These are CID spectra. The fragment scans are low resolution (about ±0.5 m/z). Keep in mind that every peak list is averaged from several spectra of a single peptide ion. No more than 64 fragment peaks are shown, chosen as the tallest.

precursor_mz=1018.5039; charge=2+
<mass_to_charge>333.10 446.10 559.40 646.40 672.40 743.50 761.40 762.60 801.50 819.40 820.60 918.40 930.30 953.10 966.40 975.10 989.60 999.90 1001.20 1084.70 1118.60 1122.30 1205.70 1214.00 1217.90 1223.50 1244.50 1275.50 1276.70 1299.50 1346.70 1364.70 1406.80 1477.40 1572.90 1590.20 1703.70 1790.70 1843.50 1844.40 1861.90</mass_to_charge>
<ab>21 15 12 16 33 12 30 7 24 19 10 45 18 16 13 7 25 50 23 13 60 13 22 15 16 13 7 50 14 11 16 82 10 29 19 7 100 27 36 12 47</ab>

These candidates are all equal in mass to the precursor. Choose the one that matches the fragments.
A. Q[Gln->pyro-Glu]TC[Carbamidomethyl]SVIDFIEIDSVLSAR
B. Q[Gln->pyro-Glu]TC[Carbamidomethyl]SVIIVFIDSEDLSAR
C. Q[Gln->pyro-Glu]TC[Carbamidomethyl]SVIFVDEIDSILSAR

Selected: C, Q[Gln->pyro-Glu]TC[Carbamidomethyl]SVIFVDEIDSILSAR.

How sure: 0.99
Peaks accounted for:
333.10,y3+
446.10,y4+
559.40,y5+
646.40,y6+
672.40,b6+
743.50,y7-H2O+
761.40,y7+
762.60,y7+ iso1
801.50,b7-H2O+
819.40,b7+
820.60,b7+ iso1
918.40,b8+
1118.60,y10+
1217.90,y11+
1275.50,b11+
1276.70,b11+ iso1
1346.70,y12-H2O+
1364.70,y12+
1572.90,b14-H2O+
1703.70,b15+
1790.70,b16+
1861.90,b17+